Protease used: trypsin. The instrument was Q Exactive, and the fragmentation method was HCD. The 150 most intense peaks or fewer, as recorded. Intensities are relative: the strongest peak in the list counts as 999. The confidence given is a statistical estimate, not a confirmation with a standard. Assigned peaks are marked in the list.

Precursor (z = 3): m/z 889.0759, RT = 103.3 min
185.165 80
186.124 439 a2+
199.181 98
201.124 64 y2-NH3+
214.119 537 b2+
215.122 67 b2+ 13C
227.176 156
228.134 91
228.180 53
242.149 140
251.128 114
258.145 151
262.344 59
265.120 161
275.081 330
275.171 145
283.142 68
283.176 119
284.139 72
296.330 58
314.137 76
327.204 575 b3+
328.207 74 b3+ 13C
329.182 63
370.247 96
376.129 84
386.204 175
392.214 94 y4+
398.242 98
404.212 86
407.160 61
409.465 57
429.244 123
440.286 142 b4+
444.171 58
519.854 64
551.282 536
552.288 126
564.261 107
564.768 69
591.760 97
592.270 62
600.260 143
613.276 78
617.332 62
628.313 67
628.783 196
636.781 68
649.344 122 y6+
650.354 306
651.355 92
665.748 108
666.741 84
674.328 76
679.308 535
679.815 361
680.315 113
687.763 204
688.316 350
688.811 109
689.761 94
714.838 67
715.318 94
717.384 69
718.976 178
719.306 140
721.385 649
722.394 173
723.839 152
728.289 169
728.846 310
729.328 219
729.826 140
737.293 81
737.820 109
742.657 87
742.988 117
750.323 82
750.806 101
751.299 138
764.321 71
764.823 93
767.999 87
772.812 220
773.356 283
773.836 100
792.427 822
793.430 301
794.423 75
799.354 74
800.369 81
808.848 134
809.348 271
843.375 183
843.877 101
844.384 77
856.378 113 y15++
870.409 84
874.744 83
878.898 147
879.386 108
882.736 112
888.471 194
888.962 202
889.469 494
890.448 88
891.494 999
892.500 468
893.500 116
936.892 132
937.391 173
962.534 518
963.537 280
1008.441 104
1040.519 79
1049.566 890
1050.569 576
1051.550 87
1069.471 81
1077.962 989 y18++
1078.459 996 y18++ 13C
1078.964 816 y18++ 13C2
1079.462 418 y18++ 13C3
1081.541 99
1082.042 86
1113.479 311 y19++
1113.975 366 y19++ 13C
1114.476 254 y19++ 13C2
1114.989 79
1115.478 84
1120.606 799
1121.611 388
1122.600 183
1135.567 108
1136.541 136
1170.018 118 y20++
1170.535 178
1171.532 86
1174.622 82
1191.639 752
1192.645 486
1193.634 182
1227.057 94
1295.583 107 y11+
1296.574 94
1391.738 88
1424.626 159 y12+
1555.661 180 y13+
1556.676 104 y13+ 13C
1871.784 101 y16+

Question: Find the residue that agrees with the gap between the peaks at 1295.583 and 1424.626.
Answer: With a residue mass of 129.043, glutamate (E) matches the gap of 129.043.

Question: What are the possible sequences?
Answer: NVILAPWC[Carbamidomethyl]GVMEC[Carbamidomethyl]EEDIKESSAK
Estimated probability: 0.90

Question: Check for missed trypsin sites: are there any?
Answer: Yes: after K18 (1 in all).

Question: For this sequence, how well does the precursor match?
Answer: Using the theoretical m/z of 889.0817, one obtains an error of -6.6 ppm.

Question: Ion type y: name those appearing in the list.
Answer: y4, y6, y11, y12, y13, y15, y16, y18, y19 and y20.

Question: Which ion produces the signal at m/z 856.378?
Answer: Peak m/z 856.378 -> y15++: the last 15 residues (GVMECEEDIKESSAK), charge 2+.